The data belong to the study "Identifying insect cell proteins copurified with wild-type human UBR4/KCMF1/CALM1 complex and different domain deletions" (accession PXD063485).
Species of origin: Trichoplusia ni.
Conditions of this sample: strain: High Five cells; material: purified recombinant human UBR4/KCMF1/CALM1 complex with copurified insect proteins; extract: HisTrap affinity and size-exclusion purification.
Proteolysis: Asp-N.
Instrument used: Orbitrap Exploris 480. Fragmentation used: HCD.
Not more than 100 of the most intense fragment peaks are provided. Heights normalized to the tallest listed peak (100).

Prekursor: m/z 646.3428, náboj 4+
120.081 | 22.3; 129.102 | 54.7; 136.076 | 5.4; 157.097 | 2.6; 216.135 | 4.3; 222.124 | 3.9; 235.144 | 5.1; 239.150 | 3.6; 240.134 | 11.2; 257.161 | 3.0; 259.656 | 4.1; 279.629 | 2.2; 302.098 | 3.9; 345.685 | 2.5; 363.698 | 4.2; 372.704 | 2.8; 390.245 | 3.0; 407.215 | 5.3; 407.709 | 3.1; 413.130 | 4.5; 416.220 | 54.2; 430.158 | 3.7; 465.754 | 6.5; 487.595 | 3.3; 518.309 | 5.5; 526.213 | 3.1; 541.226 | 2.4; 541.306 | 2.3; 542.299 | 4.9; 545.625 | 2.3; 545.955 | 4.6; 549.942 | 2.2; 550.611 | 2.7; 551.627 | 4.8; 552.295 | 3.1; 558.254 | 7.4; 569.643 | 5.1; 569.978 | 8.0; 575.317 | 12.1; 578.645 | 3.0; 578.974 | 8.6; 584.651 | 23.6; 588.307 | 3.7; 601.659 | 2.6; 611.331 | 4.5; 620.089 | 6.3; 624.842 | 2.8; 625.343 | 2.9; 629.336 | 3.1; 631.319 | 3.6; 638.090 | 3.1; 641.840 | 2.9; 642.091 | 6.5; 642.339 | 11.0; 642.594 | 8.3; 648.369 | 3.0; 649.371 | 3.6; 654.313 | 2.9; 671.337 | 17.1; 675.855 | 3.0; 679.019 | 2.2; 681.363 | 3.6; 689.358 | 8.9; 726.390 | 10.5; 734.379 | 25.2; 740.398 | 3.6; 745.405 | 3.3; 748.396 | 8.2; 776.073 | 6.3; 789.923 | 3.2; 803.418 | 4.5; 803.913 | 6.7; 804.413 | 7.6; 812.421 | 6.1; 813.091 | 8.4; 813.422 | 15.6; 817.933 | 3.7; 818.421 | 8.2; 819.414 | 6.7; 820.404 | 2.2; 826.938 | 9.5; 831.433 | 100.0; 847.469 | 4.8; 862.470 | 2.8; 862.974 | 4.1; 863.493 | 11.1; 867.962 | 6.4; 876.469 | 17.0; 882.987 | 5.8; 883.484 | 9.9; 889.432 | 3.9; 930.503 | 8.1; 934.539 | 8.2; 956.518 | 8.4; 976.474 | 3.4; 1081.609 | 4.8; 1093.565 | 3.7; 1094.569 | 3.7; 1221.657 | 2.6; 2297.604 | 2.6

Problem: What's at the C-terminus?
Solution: That is serine (S).

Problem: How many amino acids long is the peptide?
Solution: 22 amino acid residues.

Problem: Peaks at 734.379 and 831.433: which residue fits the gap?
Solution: Between the peaks lies a gap of 97.054, matching proline (P), for which the residue mass is 97.053.

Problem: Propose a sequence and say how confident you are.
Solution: KQGEDIFASKKEKYVPSEQRKS
How sure: 99%
Alternatives: none in contention

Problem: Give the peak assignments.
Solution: y(7) = 831.433, y(7)^2 = 416.220, y(6) = 734.379, b(15)^3 = 584.651, b(2)-H2O^2 = 120.081, b(6) = 671.337, b(15)^2 = 876.469, y(7)-H2O = 813.422, b(2)-NH3 = 240.134, prec-NH3^4 13C = 642.339, int PSEQRK = 726.390, y(15)^2 13C = 883.484, b(14)^2 = 826.938, y(16)^2 = 956.518, prec-NH3^4 13C2 = 642.594, b(14)-NH3^2 = 818.421, y(8) = 930.503, b(5) = 558.254, prec-NH3^4 = 642.091, y(8)^2 = 465.754, b(15)-NH3^2 = 867.962, y(20)^3 = 776.073, y(15)^2 = 882.987, y(4) = 518.309, immonium Y = 136.076, y(7)-H2O^2 = 407.215, b(14)^3 = 551.627, y(14)^2 = 847.469, y(10)^2 = 611.331, y(2)-H2O = 216.135, y(4)^2 = 259.656, int GED = 302.098, y(9) 13C = 1094.569, y(9) = 1093.565, b(14)-H2O^2 = 817.933, int QGED = 430.158, b(12)^2 = 681.363, b(2)-H2O = 239.150, b(9) = 976.474, b(13)^2 = 745.405, y(7)-NH3^2 = 407.709, y(5)-H2O = 629.336, y(11)^2 = 675.855, b(2) = 257.161, y(3) = 390.245, prec-H2O^4 = 641.840, b(6)-NH3 = 654.313, y(10) = 1221.657, b(5)-NH3 = 541.226, b(5)^2 = 279.629

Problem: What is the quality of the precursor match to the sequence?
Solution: Calculated m/z: 646.3448; error: -3.1 ppm.

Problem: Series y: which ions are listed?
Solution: y3, y4, y6, y7, y8, y9, y10, y11, y14, y15, y16 and y20.

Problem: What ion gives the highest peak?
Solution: That peak, m/z 831.433, is y(7): the last 7 residues (PSEQRKS), charge 1+.